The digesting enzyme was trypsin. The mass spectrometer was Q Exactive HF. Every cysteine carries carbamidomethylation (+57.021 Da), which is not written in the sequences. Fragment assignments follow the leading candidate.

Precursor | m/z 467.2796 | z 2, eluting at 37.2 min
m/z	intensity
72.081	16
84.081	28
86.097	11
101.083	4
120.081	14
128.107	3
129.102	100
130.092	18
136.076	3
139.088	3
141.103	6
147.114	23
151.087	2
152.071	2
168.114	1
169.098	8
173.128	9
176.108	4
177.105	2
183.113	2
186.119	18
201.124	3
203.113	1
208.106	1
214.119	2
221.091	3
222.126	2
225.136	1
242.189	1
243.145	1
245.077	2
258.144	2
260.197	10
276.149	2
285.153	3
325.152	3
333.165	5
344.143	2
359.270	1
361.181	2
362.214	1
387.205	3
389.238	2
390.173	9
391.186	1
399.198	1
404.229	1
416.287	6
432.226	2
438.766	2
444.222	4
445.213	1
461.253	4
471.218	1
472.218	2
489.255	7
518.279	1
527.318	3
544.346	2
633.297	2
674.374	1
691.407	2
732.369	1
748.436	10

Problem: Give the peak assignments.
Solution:
147.114,y1
260.197,y2
359.270,y3
416.287,y4
544.346,y5
691.407,y6
748.436,y7
438.766,y8++
243.145,b3
518.279,b5
674.374,b7
129.102,y1-H2O
242.189,y2-H2O
527.318,y5-NH3
168.114,b2-H2O
169.098,b2-NH3
225.136,b3-H2O
432.226,int. FQGV
461.253,int. KGFQ
72.081,immonium V
84.081,immonium K-NH3
86.097,immonium L/I
120.081,immonium F

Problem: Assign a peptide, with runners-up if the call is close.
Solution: GKGFQGVIK
Reliability: 99%
Could also be: none

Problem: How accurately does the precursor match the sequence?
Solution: Compared with the calculated m/z (467.2795), the error amounts to +0.3 ppm.

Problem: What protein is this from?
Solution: Large ribosomal subunit protein uL3 (rplC, Q97SV5), residues 114 to 122.

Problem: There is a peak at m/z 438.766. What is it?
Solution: The m/z 438.766 peak is y8++, meaning the last 8 residues (KGFQGVIK), charge 2+.